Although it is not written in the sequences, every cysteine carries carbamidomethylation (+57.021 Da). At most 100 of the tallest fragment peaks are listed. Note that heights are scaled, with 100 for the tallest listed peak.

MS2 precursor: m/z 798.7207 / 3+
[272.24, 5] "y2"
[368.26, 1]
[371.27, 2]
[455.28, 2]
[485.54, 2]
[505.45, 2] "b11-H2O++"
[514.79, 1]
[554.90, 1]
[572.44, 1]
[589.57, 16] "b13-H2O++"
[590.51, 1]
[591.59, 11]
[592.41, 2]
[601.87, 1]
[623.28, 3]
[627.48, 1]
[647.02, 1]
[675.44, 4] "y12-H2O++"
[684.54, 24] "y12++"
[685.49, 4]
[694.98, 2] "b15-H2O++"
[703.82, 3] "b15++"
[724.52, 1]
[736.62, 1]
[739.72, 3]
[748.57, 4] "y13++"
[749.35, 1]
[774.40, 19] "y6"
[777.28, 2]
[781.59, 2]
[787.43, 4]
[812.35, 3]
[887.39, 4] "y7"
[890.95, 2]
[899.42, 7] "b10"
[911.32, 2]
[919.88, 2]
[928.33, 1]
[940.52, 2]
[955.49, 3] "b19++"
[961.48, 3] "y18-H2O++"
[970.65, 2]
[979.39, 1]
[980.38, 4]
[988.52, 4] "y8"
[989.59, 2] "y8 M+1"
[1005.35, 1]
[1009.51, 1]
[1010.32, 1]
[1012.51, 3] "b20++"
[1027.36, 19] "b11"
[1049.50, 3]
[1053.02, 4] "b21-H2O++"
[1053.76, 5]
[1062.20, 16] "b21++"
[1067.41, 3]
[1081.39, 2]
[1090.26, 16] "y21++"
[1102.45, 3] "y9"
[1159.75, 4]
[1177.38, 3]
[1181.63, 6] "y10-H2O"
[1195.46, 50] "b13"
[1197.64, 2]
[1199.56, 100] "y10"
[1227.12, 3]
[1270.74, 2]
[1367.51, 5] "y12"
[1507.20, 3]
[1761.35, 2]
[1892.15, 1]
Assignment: SKPAATGGNDQPAPNTICENVPR
Confidence in the match: 99%
PTMs: only the fixed ones
Calculated monoisotopic mass: 2393.1394 Da
Intensity explained: 76%
Bonds covered: 11 of 22
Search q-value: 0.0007
Protein match: Spider silk-constituting element SpiCE-NMa2A1 (SpiCE-NMa2A1, A0A8X6UPN3)
Location: 25-47
Neutral mass: 2393.140 Da
Residues the ladder does not order: S1-K2, P3-D10, P12-A13, C18-E19, P22-R23

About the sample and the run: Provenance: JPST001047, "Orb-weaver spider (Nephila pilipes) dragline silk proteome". Derived from Nephila pilipes. Recorded for this sample: material: dragline silk. Cleaved with trypsin. MS used: LTQ Orbitrap. Expect fragment mass errors of up to 0.5 m/z.